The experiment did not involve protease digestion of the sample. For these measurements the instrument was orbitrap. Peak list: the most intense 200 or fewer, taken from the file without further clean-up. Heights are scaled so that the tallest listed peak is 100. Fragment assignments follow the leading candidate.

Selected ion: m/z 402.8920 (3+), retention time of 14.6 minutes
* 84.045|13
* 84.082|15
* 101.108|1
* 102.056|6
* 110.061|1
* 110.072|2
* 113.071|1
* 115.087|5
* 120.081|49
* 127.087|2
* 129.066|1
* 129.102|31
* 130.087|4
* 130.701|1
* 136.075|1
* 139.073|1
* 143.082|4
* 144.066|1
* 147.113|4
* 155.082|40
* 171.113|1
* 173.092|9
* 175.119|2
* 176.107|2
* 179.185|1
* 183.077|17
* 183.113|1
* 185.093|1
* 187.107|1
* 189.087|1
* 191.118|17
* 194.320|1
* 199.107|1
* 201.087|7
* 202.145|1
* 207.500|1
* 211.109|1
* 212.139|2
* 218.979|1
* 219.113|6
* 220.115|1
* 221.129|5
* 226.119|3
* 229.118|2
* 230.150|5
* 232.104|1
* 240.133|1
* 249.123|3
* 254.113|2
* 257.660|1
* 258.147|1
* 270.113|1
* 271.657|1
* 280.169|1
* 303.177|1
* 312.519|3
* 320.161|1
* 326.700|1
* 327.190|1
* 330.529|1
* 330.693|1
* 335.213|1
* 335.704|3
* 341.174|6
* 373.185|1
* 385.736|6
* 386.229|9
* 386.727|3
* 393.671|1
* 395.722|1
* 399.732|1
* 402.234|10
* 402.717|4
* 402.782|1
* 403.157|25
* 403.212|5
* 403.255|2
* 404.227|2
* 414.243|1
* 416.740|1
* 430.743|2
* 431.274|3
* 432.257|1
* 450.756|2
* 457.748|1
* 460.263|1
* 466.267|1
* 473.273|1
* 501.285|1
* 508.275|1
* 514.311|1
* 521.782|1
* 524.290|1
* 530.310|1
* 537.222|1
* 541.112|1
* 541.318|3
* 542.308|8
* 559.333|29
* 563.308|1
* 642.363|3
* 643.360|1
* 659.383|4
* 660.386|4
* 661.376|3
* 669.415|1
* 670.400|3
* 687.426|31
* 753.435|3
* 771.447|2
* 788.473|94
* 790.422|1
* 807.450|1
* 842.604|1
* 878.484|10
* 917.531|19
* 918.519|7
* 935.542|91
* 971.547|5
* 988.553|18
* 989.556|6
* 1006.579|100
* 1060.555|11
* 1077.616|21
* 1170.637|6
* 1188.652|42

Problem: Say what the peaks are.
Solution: 147.113 is y1 +K, 431.274 is y3 +RQ, 559.333 is y4 +Q, 280.169 is y4^2+, 687.426 is y5 +K, 788.473 is y6 +T, 935.542 is y7 +F, 312.519 is y7^3+, 1006.579 is y8 +A, 1077.616 is y9 +A, 201.087 is b2 +EA, 1060.555 is b9, 129.102 is y1-H2O, 130.087 is y1-NH3, 258.147 is y2-NH3, 414.243 is y3-NH3, 541.318 is y4-H2O, 542.308 is y4-NH3, 271.657 is y4-NH3^2+, 670.400 is y5-NH3, 335.704 is y5-NH3^2+, 771.447 is y6-NH3, 385.736 is y6-H2O^2+, 386.229 is y6-NH3^2+, 917.531 is y7-H2O, 918.519 is y7-NH3, 530.310 is y9-H2O^2+, 183.077 is b2-H2O, 254.113 is b3-H2O, 457.748 is b8-H2O^2+, 102.056 is a1, 173.092 is a2, 115.087 is int. AA-CO, 143.082 is int. AA, 191.118 is int. AF-CO, 212.139 is int. TK-H2O, 219.113 is int. AF, 221.129 is int. FT-CO, 230.150 is int. TK, 249.123 is int. FT, 320.161 is int. AFT, 514.311 is int. TKQR, 84.045 is imm. E-H2O, 84.082 is imm. K-NH3, 101.108 is imm. K, 120.081 is imm. F, 220.115 is int. AF M+1, 386.727 is y6-NH3^2+ M+1

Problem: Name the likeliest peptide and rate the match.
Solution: EAAFTKQRQK 0.99